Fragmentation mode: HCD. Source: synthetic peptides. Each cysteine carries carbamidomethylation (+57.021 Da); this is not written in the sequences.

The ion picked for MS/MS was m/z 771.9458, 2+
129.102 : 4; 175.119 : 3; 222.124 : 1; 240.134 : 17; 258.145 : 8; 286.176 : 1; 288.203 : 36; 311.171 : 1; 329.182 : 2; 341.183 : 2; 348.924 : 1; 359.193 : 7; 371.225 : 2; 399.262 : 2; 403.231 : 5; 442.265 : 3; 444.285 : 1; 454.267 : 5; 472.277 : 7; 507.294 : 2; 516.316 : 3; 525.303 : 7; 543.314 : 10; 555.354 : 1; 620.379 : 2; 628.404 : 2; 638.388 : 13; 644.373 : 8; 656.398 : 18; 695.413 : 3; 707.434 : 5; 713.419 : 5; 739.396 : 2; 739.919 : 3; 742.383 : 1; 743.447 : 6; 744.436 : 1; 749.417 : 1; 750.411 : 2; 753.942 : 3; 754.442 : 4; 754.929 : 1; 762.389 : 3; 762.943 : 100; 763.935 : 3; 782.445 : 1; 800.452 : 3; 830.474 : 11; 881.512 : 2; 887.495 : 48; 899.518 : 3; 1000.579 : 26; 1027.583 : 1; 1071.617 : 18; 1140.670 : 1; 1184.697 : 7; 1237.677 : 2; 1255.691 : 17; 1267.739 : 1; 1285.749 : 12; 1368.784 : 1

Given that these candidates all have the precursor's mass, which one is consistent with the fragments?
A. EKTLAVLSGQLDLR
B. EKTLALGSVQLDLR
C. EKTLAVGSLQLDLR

EKTLALGSVQLDLR, option B.

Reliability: 99%
Peak assignments:
762.943	prec-H2O++
887.495	y8
288.203	y2
1000.579	y9
656.398	b6
1071.617	y10
240.134	b2-H2O
1255.691	b12
638.388	b6-H2O
1285.749	y12
830.474	y7
543.314	b5
258.145	b2
644.373	y5
525.303	b5-H2O
359.193	b3
1184.697	y11
472.277	b4
743.447	y6
713.419	b7
454.267	b4-H2O
403.231	y3
516.316	y4
899.518	b9
800.452	b8
175.119	y1
695.413	b7-H2O
329.182	ALGS internal
881.512	b9-H2O
399.262	TLAL internal
341.183	b3-H2O
1237.677	b12-H2O
628.404	a6
444.285	a4
1140.670	b11
1027.583	b10
286.176	TLA internal
782.445	b8-H2O
1267.739	y12-H2O
1368.784	b13